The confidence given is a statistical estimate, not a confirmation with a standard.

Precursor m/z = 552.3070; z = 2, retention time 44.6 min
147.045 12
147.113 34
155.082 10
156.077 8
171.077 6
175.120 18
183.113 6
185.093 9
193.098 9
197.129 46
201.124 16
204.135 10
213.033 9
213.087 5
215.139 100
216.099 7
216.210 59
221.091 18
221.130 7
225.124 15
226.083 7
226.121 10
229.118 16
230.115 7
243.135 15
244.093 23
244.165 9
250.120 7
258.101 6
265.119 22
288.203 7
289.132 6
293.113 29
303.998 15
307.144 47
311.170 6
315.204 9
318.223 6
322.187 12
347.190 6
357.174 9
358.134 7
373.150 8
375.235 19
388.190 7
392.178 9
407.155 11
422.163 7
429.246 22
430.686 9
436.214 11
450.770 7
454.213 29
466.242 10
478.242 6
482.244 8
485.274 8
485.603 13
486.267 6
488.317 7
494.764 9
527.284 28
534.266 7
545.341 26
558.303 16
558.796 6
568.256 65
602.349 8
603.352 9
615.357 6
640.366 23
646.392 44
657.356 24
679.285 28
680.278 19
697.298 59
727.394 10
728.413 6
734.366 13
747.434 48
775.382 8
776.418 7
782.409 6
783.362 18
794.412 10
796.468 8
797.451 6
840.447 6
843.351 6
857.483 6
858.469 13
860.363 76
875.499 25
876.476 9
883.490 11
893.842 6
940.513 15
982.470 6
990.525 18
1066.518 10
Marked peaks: 175.120 -> y1 +R, 288.203 -> y2 +I, 375.235 -> y3 +S, 488.317 -> y4 +L, 545.341 -> y5 +G, 646.392 -> y6 +T, 747.434 -> y7 +T, 875.499 -> y8 +Q, 990.525 -> y9 +D, 229.118 -> b2 +LD, 357.174 -> b3 +Q, 857.483 -> y8-H2O, 858.469 -> y8-NH3, 429.246 -> y8-H2O^2+, 201.124 -> a2
Call: LDQTTGLSIR
How sure: 99%
Mods: none
Chemical formula: C46H82N14O17
Precursor mass error: +1.1 ppm
Share of listed intensity explained: 18%
Backbone bonds with an ion: 9 of 9
Protein: Mitotic spindle assembly checkpoint protein MAD1 (MAD1L1, A0A3Q1MWV1)
Position in protein: 382-391
Taxon: Bos taurus
Neutral mass: 1102.599 Da
Further peaks fit a co-eluting peptide: YGSGVLPDAPK, charge 2, m/z 552.29; its peaks: 147.113 -> y1, 221.091 -> b2, 244.165 -> y2, 315.204 -> y3, 527.284 -> y5, 640.366 -> y6, 883.490 -> y9, 940.513 -> y10

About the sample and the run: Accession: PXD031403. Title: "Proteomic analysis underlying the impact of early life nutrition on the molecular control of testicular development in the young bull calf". The biological material was derived from Bos taurus. The sample: material: testes parenchyma. The peptides come from proteins digested with trypsin. The measurements used Q Exactive as the mass spectrometer and HCD for fragmentation.